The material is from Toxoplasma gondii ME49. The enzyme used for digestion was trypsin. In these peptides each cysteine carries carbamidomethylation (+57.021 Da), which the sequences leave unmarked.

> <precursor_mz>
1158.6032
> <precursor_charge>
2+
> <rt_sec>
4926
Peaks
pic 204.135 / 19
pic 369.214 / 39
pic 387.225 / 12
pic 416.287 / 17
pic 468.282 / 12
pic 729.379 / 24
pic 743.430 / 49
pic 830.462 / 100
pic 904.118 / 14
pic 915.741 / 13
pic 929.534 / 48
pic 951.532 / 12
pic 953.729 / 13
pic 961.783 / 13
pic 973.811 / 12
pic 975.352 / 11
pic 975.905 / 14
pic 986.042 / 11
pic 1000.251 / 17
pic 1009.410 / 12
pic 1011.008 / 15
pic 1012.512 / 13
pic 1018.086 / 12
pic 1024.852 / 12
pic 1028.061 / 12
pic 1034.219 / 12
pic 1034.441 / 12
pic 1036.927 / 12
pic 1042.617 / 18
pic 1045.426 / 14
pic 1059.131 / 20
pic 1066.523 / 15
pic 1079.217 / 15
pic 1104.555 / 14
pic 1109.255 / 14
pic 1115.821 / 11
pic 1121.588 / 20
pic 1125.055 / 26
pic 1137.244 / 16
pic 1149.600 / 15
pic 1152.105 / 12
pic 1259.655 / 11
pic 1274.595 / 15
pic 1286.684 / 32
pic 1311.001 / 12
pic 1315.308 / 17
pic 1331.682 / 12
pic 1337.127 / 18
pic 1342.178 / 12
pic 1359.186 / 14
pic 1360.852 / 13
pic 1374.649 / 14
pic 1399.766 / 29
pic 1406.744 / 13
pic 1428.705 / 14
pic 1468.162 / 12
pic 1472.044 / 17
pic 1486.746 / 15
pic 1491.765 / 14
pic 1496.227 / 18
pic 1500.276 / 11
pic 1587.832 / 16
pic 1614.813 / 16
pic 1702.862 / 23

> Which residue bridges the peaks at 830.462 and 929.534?
The distance between the peaks is 99.072, which fits the residue mass of valine (V), 99.068.

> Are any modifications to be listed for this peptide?
No modification to report.

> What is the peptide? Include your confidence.
TLTAVQDGMLEDIVSPTEIVGK
Match confidence: almost certain

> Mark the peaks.
204.135 [y2]; 369.214 [b4-H2O]; 387.225 [b4]; 416.287 [y4]; 468.282 [b5-H2O]; 729.379 [b7]; 743.430 [y7]; 830.462 [y8]; 929.534 [y9]; 1012.512 [b10-H2O]; 1042.617 [y10]; 1149.600 [prec-H2O++]; 1274.595 [b12]; 1286.684 [y12]; 1399.766 [y13]; 1486.746 [b14]; 1587.832 [y15]; 1702.862 [y16]